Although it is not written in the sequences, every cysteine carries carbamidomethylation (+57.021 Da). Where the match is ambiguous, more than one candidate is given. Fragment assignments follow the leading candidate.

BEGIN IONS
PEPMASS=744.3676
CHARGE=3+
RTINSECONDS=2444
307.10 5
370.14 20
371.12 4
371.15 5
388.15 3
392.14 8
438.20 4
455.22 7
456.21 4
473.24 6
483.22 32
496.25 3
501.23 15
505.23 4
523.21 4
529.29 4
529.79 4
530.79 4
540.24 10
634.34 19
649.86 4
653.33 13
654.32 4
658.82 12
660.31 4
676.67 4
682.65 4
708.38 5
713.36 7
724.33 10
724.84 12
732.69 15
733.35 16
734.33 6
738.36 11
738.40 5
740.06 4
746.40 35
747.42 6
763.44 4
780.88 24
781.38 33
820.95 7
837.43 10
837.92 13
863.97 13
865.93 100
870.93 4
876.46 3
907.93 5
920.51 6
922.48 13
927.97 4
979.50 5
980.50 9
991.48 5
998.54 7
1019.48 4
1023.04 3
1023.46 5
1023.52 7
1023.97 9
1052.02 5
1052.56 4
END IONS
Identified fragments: b4-18 370.14; b4-17 371.12; b4 388.15; a5 473.24; b5-18 483.22; y9^2 496.25; b5 501.23; y5-18 529.29; b6-18 540.24; y6 634.34; b7-18 653.33; b7-17 654.32; y12^2 658.82; y13^2 724.33; y13^2 M+1 724.84; b14-17^2 734.33; precursor-18^3 738.36; y7 747.42; y14^2 780.88; y14^2 M+1 781.38; y15^2 837.43; y15^2 M+1 837.92; y16^2 865.93; y8 876.46; y17^2 922.48; y18^2 979.50; y9 991.48
Suggested sequence: EGSNLGLLMHSTDELSAELSK 99%
Modifications: none; Calculated monoisotopic mass: 2230.0787 Da; Mass error: +1.0 ppm; Backbone bonds with an ion: 11 of 20; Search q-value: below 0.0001; Measured neutral mass: 2230.081 Da

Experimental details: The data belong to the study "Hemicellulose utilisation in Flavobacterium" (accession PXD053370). The sample originates from Flavobacterium sp. F52. Recorded for this sample: strain: DSM2064 (UW101); material: whole cells; medium: minimal A medium with xyloglucan. The proteins underwent trypsin digestion. MS/MS acquired on Orbitrap Fusion.